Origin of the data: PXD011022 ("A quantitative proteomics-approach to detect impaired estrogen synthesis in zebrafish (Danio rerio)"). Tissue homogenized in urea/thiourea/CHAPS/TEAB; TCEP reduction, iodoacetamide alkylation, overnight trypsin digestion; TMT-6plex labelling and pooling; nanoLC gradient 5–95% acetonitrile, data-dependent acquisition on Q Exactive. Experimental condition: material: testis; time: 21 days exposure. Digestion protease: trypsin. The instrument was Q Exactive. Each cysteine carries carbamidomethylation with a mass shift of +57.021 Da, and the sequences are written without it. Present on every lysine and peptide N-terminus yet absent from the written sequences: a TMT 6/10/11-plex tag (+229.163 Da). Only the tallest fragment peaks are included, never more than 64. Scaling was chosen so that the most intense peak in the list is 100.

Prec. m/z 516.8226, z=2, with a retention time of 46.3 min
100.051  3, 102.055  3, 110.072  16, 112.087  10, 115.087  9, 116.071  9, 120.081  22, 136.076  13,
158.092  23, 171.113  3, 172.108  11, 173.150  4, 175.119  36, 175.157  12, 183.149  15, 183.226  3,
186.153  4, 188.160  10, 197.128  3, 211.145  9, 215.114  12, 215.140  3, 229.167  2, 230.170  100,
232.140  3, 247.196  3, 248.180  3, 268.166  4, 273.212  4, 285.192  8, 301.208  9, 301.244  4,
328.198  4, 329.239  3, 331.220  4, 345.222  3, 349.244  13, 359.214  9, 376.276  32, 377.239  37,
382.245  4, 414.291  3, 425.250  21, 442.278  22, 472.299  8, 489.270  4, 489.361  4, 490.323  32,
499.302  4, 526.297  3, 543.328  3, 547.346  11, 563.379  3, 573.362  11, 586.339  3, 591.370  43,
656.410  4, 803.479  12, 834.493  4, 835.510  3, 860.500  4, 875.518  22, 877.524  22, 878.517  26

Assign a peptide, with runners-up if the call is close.
#1 FLTPLGR (confidence 99%)

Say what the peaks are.
112.087  immonium R-NH3
120.081  immonium F
158.092  y1-NH3
175.119  y1
215.114  y2-NH3
230.170  intact tag
232.140  y2
268.166  int(PLG)
328.198  y3-NH3
345.222  y3
349.244  a1
377.239  b1
425.250  y4-NH3
442.278  y4
490.323  b2
526.297  y5-NH3
543.328  y5
563.379  a3
573.362  b3-H2O
591.370  b3
656.410  y6